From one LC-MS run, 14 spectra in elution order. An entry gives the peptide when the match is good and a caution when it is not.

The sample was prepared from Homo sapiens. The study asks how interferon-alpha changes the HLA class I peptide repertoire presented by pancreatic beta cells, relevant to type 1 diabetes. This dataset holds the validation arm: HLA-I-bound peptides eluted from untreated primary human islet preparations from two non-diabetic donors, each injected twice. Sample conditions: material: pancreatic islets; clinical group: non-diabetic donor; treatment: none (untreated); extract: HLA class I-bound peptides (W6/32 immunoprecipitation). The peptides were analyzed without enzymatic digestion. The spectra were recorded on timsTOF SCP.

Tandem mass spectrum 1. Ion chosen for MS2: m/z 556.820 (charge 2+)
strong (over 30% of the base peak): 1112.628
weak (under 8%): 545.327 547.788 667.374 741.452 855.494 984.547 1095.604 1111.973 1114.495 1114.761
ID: KENPVVVAEK
Assignment confidence: 90%
PTMs: none; Theoretical neutral mass: 1111.6237 Da; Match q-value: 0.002; Protein's organism: Homo sapiens; Observed mass: 1111.625 Da
Peak identities: 545.327 is y5 | 667.374 is b6 | 741.452 is y7 | 855.494 is y8 | 984.547 is y9 | 1112.628 is parent

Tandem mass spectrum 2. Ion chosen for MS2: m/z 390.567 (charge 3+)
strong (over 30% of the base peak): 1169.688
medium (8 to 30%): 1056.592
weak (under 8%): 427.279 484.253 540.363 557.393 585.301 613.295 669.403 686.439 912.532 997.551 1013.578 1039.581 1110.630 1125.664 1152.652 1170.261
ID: RTPEEIRRI
Assignment confidence: 90%
PTMs: none; Theoretical neutral mass: 1168.6677 Da; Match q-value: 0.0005; Protein's organism: Homo sapiens; Observed mass: 1168.679 Da
Peak identities: 427.279 is y3-NH3 | 484.253 is b4 | 540.363 is y4-NH3 | 557.393 is y4 | 585.301 is a5 | 613.295 is b5 | 669.403 is y5-NH3 | 686.439 is y5 | 912.532 is y7 | 1013.578 is y8 | 1169.688 is parent

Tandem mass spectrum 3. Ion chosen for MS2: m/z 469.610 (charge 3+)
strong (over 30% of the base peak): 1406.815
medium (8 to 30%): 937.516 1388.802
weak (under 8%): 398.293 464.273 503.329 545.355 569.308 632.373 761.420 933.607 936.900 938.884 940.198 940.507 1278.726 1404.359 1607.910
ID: RIKFTEESRIK
Assignment confidence: 90%
PTMs: none; Theoretical neutral mass: 1405.8041 Da; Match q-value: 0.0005; Protein's organism: Homo sapiens; Observed mass: 1405.808 Da
Peak identities: 398.293 is b3 | 503.329 is y4 | 545.355 is b4 | 569.308 is y9²⁺ | 632.373 is y5 | 761.420 is y6 | 1406.815 is parent

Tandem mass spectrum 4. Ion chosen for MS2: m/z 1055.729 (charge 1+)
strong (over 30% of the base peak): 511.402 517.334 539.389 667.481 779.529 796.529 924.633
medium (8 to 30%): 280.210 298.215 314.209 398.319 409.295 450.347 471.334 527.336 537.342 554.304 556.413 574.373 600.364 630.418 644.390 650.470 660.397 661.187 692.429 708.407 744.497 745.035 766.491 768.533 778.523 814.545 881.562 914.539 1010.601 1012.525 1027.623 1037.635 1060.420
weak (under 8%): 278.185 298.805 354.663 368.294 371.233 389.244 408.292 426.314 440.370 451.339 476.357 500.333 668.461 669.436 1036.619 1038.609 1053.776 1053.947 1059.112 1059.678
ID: KLALIKEKI
Assignment confidence: 99%
PTMs: none; Theoretical neutral mass: 1054.7114 Da; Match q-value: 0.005; Protein's organism: Homo sapiens; Observed mass: 1054.722 Da
Peak identities: 298.215 is int LAL | 371.233 is y3-H2O | 389.244 is y3 | 398.319 is a4 | 408.292 is b4-H2O | 409.295 is b4-NH3 | 426.314 is b4 | 511.402 is a5 | 517.334 is y4 | 539.389 is b5 | 630.418 is y5 | 650.470 is b6-NH3 | 667.481 is b6 | 768.533 is a7 | 778.523 is b7-H2O | 779.529 is b7-NH3 | 796.529 is b7 | 814.545 is y7 | 924.633 is b8

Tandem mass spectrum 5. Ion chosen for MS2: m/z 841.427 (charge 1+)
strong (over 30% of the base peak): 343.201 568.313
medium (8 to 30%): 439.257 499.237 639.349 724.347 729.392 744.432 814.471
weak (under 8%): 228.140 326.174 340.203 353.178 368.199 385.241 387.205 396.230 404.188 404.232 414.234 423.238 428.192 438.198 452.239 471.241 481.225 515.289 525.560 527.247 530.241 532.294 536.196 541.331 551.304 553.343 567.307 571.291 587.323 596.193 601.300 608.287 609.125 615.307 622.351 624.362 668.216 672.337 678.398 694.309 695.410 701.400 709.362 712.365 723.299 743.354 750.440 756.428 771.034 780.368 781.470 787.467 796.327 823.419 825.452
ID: AMAPGAPQV
Assignment confidence: 99%
PTMs: none; Theoretical neutral mass: 840.4164 Da; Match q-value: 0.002; Protein's organism: Homo sapiens; Observed mass: 840.420 Da
Peak identities: 343.201 is y3 | 396.230 is y4-H2O | 414.234 is y4 | 428.192 is b5 | 471.241 is a6 | 481.225 is b6-H2O | 499.237 is b6 | 568.313 is y6 | 639.349 is y7 | 724.347 is b8 | 823.419 is parent-H2O

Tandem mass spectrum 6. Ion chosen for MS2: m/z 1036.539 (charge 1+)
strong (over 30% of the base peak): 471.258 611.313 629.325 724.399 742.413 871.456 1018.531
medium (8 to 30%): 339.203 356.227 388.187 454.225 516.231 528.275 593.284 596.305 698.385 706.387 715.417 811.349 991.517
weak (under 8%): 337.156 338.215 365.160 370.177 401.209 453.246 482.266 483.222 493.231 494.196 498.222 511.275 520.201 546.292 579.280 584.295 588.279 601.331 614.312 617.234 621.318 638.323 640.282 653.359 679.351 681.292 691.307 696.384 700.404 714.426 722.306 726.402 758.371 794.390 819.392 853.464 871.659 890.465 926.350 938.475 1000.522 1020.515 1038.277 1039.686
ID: KNIDGTIEF
Assignment confidence: 99%
PTMs: none; Theoretical neutral mass: 1035.5237 Da; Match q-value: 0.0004; Protein's organism: Homo sapiens; Observed mass: 1035.532 Da
Peak identities: 356.227 is b3 | 401.209 is int GTIE | 453.246 is b4-H2O | 454.225 is b4-NH3 | 471.258 is b4 | 528.275 is b5 | 601.331 is a6 | 611.313 is b6-H2O | 629.325 is b6 | 681.292 is y6 | 724.399 is b7-H2O | 742.413 is b7 | 794.390 is y7 | 853.464 is b8-H2O | 871.456 is b8 | 1018.531 is parent-H2O

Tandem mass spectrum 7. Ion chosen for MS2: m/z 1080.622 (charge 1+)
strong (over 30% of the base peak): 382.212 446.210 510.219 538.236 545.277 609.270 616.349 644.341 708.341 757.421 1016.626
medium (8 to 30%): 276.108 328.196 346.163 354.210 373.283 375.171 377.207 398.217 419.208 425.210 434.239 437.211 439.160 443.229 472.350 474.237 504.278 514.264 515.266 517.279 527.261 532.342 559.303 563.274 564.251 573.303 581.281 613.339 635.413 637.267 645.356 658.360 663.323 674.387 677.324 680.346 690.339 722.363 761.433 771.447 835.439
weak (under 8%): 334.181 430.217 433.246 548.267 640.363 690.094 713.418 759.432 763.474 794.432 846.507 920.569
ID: AVM[+15.9949]GAYVLLK
Assignment confidence: 99%
PTMs: oxidation on M3; Theoretical neutral mass: 1079.6049 Da; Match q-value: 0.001; Protein's organism: Homo sapiens; Observed mass: 1079.615 Da
Peak identities: 334.181 is int AYV | 373.283 is y3 | 375.171 is b4 | 382.212 is b5-CH4SO | 439.160 is int M[+15.9949]GAY | 446.210 is b5 | 472.350 is y4 | 545.277 is b6-CH4SO | 581.281 is a6 | 609.270 is b6 | 635.413 is y5 | 644.341 is b7-CH4SO | 680.346 is a7 | 690.339 is b7-H2O | 708.341 is b7 | 757.421 is b8-CH4SO | 763.474 is y7 | 846.507 is y8-CH4SO | 1016.626 is parent-CH4SO

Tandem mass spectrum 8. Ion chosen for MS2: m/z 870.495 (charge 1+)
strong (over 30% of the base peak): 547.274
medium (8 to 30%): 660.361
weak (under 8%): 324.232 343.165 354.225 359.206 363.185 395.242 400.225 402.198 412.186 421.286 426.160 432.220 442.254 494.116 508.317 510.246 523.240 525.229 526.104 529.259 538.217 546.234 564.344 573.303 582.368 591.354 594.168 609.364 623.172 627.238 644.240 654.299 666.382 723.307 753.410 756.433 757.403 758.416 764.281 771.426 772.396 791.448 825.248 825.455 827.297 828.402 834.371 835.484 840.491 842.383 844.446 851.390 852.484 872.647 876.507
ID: IPIPSTGSV
Assignment confidence: 99%
PTMs: none; Theoretical neutral mass: 869.4858 Da; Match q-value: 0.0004; Protein's organism: Homo sapiens; Observed mass: 869.488 Da
Peak identities: 324.232 is b3 | 343.165 is int PSTG | 363.185 is y4 | 421.286 is b4 | 432.220 is y5-H2O | 508.317 is b5 | 529.259 is y6-H2O | 547.274 is y6 | 591.354 is b6-H2O | 609.364 is b6 | 660.361 is y7 | 666.382 is b7 | 753.410 is b8 | 757.403 is y8 | 758.416 is y8 iso1 | 852.484 is parent-H2O

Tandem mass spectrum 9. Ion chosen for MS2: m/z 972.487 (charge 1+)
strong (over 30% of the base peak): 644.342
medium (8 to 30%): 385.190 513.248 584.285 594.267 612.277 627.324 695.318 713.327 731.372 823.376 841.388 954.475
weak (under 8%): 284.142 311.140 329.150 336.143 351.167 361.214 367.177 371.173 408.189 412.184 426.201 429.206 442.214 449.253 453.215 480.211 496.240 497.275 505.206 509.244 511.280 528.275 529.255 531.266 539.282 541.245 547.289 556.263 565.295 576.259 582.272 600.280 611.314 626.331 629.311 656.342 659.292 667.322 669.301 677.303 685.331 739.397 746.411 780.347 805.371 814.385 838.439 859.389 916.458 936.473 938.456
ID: GPSSPWTQL
Assignment confidence: 99%
PTMs: none; Theoretical neutral mass: 971.4712 Da; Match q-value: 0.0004; Protein's organism: Homo sapiens; Observed mass: 971.480 Da
Peak identities: 284.142 is int PW | 311.140 is b4-H2O | 329.150 is b4 | 361.214 is y3 | 367.177 is int PWT-H2O | 371.173 is int SPW | 385.190 is int PWT | 408.189 is b5-H2O | 426.201 is b5 | 513.248 is int PWTQ | 547.289 is y4 | 584.285 is a6 | 594.267 is b6-H2O | 612.277 is b6 | 626.331 is y5-H2O | 627.324 is y5-NH3 | 644.342 is y5 | 685.331 is a7 | 695.318 is b7-H2O | 713.327 is b7 | 731.372 is y6 | 823.376 is b8-H2O | 841.388 is b8 | 954.475 is parent-H2O

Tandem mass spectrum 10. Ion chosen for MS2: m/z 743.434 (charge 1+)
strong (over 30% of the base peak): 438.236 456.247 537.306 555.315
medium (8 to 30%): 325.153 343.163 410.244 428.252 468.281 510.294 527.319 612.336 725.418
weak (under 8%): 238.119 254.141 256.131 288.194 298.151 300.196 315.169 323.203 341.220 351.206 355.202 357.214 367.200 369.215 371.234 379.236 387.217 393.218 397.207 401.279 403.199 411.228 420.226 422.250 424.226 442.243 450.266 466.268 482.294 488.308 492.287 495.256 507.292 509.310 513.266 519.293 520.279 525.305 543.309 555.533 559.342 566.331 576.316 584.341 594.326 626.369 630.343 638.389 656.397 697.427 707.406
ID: SPASLVGL
Assignment confidence: 99%
PTMs: none; Theoretical neutral mass: 742.4225 Da; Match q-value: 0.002; Protein's organism: Homo sapiens; Observed mass: 742.427 Da
Peak identities: 256.131 is b3 | 288.194 is y3 | 300.196 is int SLV | 315.169 is a4 | 325.153 is b4-H2O | 343.163 is b4 | 357.214 is int SLVG | 369.215 is int PASL | 371.234 is int ASLV | 401.279 is y4 | 428.252 is a5 | 438.236 is b5-H2O | 456.247 is b5 | 468.281 is int PASLV | 488.308 is y5 | 525.305 is int PASLVG | 527.319 is a6 | 537.306 is b6-H2O | 555.315 is b6 | 559.342 is y6 | 584.341 is a7 | 594.326 is b7-H2O | 612.336 is b7 | 638.389 is y7-H2O | 656.397 is y7 | 725.418 is parent-H2O

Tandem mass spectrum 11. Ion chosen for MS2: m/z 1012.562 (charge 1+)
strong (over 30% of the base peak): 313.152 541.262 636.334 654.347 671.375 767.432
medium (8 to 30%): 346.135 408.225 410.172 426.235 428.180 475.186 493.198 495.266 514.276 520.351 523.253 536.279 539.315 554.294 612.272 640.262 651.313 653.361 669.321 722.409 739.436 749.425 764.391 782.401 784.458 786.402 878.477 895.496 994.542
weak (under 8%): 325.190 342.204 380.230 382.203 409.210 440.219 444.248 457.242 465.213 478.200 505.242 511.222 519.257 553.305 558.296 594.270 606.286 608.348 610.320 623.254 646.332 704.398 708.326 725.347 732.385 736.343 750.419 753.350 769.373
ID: LIDPNTLQV
Assignment confidence: 99%
PTMs: none; Theoretical neutral mass: 1011.5601 Da; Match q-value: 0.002; Protein's organism: Homo sapiens; Observed mass: 1011.555 Da
Peak identities: 313.152 is int PNT | 342.204 is b3 | 426.235 is int PNTL | 428.180 is int DPNT | 440.219 is int IDPN | 457.242 is int NTLQ | 536.279 is b5-NH3 | 553.305 is b5 | 554.294 is int PNTLQ | 636.334 is b6-H2O | 653.361 is y6-H2O | 654.347 is b6 | 671.375 is y6 | 739.436 is a7 | 749.425 is b7-H2O | 750.419 is b7-H2O iso1 | 767.432 is b7 | 769.373 is y7-NH3 | 786.402 is y7 | 895.496 is b8

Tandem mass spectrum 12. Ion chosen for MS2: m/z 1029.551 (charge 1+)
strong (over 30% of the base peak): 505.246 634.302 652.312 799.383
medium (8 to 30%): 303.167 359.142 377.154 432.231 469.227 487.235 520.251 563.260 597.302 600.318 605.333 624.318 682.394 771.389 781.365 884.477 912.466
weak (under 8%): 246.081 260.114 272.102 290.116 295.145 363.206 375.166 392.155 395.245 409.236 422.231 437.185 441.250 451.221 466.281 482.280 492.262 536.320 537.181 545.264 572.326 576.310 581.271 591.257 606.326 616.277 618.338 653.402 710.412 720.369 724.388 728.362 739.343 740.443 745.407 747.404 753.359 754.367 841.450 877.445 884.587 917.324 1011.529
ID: AMSSKFFLV
Assignment confidence: 99%
PTMs: none; Theoretical neutral mass: 1028.5365 Da; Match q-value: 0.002; Protein's organism: Homo sapiens; Observed mass: 1028.544 Da
Peak identities: 290.116 is b3 | 295.145 is int FF | 303.167 is int SSK | 359.142 is b4-H2O | 363.206 is int SKF | 377.154 is b4 | 487.235 is b5-H2O | 505.246 is b5 | 536.320 is int KFFL | 624.318 is a6 | 634.302 is b6-H2O | 652.312 is b6 | 653.402 is y5 | 740.443 is y6 | 771.389 is a7 | 781.365 is b7-H2O | 799.383 is b7 | 884.477 is a8 | 912.466 is b8 | 1011.529 is parent-H2O

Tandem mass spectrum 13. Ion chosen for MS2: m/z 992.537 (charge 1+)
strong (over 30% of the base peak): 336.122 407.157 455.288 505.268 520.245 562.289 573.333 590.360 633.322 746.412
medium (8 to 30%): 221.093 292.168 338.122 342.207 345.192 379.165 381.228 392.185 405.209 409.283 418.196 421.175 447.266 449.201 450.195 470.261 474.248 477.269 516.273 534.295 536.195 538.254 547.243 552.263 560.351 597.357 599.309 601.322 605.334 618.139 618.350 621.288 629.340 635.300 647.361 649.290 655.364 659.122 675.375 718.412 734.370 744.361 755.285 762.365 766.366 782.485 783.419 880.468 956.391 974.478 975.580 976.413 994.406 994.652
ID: ILDIAGYDL
Assignment confidence: 60%
Alternatives: ILLDYGAEV (confidence 20%); LIDLYEQV (confidence 5%)
More than one sequence is compatible with the scan.
Observed mass: 991.530 Da
Peak identities, assuming the first: 336.122 is int GYD | 342.207 is b3 | 392.185 is y3-H2O | 405.209 is int IAGY | 407.157 is int AGYD | 449.201 is y4-H2O | 455.288 is b4 | 520.245 is y5-H2O | 538.254 is y5 | 633.322 is y6-H2O | 718.412 is a7 | 746.412 is b7 | 766.366 is y7

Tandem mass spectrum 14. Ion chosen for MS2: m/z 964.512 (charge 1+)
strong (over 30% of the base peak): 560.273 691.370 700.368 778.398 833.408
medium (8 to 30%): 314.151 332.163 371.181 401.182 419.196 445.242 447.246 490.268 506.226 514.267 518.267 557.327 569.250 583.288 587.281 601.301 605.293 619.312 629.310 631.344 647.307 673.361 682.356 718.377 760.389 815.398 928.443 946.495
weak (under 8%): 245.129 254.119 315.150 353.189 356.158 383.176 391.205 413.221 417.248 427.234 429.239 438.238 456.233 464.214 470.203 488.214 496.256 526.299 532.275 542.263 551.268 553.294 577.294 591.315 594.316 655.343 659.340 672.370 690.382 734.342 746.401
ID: VSSPFSLDL
Assignment confidence: 99%
PTMs: none; Theoretical neutral mass: 963.4913 Da; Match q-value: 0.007; Observed mass: 963.505 Da
Peak identities: 245.129 is int PF | 314.151 is int SPF-H2O | 332.163 is int SPF | 353.189 is b4-H2O | 419.196 is int SSPF | 429.239 is y4-H2O | 445.242 is int PFSL | 447.246 is y4 | 490.268 is a5 | 518.267 is b5 | 560.273 is int PFSLD | 577.294 is a6 | 587.281 is b6-H2O | 594.316 is y5 | 605.293 is b6 | 673.361 is y6-H2O | 690.382 is a7 | 691.370 is y6 | 700.368 is b7-H2O | 718.377 is b7 | 760.389 is y7-H2O | 778.398 is y7 | 815.398 is b8-H2O | 833.408 is b8 | 946.495 is parent-H2O